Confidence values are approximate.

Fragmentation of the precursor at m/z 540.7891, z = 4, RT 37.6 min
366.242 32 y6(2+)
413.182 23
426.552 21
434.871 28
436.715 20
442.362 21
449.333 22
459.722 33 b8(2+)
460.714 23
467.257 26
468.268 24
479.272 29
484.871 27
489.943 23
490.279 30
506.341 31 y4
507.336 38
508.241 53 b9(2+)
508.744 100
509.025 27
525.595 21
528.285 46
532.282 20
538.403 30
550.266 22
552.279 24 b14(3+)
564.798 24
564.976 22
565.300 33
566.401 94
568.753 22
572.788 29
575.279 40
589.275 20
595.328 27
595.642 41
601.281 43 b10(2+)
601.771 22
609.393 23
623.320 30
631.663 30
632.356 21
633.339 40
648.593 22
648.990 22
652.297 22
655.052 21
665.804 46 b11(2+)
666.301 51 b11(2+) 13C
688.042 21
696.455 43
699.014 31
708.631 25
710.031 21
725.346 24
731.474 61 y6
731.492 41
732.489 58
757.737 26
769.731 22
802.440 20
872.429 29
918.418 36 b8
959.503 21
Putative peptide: GHFGRSEFPWEVPKKLVF
Confidence in the match: 90%
Runners-up: nothing close
Formula: C105H150N26O24; Calculated monoisotopic mass: 2159.1316 Da; Matched intensity: 20%; Bond coverage: 6 of 17; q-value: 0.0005; Protein match: S-adenosylmethionine synthase isoform type-1 (Mat1a, Q91X83); Location: 379-396; Species: Mus musculus; Order not shown by the fragments: G1-F8, P13-K14, K15-F18

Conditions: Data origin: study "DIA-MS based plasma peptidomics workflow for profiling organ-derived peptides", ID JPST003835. Sample species: Mus musculus. A protease was not used on the sample before the peptides were measured. For these measurements the instrument was timsTOF HT.